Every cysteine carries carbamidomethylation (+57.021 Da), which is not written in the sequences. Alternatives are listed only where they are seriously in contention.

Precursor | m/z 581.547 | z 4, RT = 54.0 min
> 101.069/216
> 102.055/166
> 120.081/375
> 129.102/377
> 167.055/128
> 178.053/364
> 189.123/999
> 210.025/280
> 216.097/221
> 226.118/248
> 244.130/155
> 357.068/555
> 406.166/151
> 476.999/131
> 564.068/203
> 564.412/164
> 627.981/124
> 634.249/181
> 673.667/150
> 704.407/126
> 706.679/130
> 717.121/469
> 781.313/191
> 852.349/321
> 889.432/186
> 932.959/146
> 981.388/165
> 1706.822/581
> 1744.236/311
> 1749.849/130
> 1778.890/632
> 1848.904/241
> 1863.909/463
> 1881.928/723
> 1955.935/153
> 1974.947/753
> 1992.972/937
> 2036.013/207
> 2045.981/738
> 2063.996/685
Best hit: DKETCFAEEGKKLVAASQAALG
Reliability: 99%
Other candidates: none
Theoretical neutral mass: 2322.1526 Da
Intensity explained: 55%
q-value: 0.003
Source protein: Albumin (ALB, P02768)
Protein positions: 587-608
Species: Homo sapiens
Order not shown by the fragments: D1-K2, E3-C5, E9-A15, L21-G22
Peak labels: y2 at 189.123 | b18 at 1992.972 | b18-H2O at 1974.947 | b19-H2O at 2045.981 | b19 at 2063.996 | b15 at 1706.822 | F immonium at 120.081 | b7 at 852.349 | b2-H2O at 226.118 | int SQ at 216.097 | Q immonium at 101.069 | a19 at 2036.013 | b6 at 781.313 | b16++ at 889.432 | b5 at 634.249 | E immonium at 102.055 | b8 at 981.388 | b2 at 244.130 | b17++ at 932.959

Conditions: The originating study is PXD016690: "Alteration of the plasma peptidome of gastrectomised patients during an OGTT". The sample derives from Homo sapiens. Sample details: material: blood plasma; extract: acetonitrile precipitation and HLB solid-phase extraction (peptides). No digest: the peptides were measured without adding a protease. Which instrument? Q Exactive.